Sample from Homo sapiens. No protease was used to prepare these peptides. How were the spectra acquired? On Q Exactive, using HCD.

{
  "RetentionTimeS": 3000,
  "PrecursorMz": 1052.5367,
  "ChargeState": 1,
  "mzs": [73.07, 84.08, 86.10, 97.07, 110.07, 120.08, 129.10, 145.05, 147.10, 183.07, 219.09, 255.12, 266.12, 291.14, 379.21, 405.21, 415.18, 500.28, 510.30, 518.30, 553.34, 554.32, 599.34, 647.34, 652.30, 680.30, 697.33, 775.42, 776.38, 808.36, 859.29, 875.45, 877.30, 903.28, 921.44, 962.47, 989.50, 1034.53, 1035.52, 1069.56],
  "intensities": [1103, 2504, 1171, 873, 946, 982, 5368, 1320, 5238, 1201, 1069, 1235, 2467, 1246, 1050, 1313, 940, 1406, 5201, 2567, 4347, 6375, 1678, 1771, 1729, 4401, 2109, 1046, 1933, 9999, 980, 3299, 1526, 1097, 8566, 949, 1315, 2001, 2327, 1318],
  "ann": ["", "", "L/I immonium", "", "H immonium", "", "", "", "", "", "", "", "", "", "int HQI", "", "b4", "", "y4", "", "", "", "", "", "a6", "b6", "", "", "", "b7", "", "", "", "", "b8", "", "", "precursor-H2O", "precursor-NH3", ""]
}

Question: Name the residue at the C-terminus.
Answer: That is leucine or isoleucine (L/I).

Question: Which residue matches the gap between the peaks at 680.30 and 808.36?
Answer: The gap equals 128.06 and corresponds to glutamine (Q), which has a residue mass of 128.06.

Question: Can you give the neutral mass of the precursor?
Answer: First m/z − 1.00728, then × 1: 1051.529 Da.

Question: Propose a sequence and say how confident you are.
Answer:
- AEDVQHQIL | 0.99